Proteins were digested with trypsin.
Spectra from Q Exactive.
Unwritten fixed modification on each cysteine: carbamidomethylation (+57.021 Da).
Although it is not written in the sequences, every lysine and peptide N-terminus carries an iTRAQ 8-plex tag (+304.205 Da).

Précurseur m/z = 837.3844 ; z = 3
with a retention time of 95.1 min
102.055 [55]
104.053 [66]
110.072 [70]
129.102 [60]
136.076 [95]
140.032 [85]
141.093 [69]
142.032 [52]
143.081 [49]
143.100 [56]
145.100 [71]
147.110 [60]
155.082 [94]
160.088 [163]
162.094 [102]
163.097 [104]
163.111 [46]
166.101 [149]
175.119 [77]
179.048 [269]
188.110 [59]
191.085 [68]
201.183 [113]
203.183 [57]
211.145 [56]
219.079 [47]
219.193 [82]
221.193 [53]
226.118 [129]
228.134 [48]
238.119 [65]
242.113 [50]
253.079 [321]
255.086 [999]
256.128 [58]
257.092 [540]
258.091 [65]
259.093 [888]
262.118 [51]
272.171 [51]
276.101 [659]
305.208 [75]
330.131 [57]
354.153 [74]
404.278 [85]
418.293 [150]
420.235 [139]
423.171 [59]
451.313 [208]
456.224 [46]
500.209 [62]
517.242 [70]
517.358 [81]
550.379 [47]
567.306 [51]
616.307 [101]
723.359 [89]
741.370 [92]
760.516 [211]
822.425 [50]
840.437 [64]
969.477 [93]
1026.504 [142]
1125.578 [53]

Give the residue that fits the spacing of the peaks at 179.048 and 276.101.
Here the gap is 97.053, a match for proline (P) with its residue mass of 97.053.

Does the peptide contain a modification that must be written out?
No.

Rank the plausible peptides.
DFSSVEGVSMEPGTFNVFPC
Conf.: 0.99
Competing matches: -

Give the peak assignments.
179.048 is y_1; 276.101 is y_2; 423.171 is y_3; 420.235 is b_1; 567.306 is b_2; 741.370 is b_4; 840.437 is b_5; 969.477 is b_6; 1026.504 is b_7; 1125.578 is b_8; 258.091 is y_2-H2O; 723.359 is b_4-H2O; 822.425 is b_5-H2O; 238.119 is int(PGT-H2O); 256.128 is int(PGT); 517.242 is int(PGTFN); 616.307 is int(PGTFNV); 102.055 is imm(E); 104.053 is imm(M)